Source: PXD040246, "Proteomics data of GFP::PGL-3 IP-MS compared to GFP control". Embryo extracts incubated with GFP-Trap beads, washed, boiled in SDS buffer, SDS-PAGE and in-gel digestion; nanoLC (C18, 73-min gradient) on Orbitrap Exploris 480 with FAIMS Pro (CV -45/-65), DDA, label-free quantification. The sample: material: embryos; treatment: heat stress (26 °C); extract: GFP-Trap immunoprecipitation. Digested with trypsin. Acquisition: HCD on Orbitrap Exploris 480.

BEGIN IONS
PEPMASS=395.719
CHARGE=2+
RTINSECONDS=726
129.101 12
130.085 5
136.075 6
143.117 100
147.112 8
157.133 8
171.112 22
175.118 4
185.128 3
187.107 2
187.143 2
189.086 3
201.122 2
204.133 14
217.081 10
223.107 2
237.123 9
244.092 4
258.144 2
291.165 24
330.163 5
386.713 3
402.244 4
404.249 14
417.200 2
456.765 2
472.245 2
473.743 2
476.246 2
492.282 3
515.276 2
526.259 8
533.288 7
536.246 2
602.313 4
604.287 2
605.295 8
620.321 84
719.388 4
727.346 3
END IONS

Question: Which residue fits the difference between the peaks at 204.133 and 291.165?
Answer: The distance between the peaks is 87.032, which fits the residue mass of serine (S), 87.032.

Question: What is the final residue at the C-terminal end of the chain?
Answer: K, lysine.

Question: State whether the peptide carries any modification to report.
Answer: No, nothing to report.

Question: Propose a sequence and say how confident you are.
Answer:
#1 AVSELSGK (99%)

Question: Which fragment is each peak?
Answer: y1-H2O at 129.101, y1-NH3 at 130.085, a2 at 143.117, y1 at 147.112, b2 at 171.112, y2-NH3 at 187.107, internal SE-CO at 189.086, internal LS at 201.122, y2 at 204.133, internal SE at 217.081, b3 at 258.144, y3 at 291.165, internal SEL at 330.163, precursor-H2O 2+ at 386.713, y4 at 404.249, y5-H2O at 515.276, y5 at 533.288, y6-H2O at 602.313, y6 at 620.321, y7 at 719.388

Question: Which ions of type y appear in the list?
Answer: y1, y2, y3, y4, y5, y6 and y7.

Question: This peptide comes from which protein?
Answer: Probable ATP-citrate synthase (acly-1, P53585), residues 5 to 12; the same sequence is also encoded elsewhere (other genes: 1).

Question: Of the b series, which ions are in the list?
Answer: b2 and b3.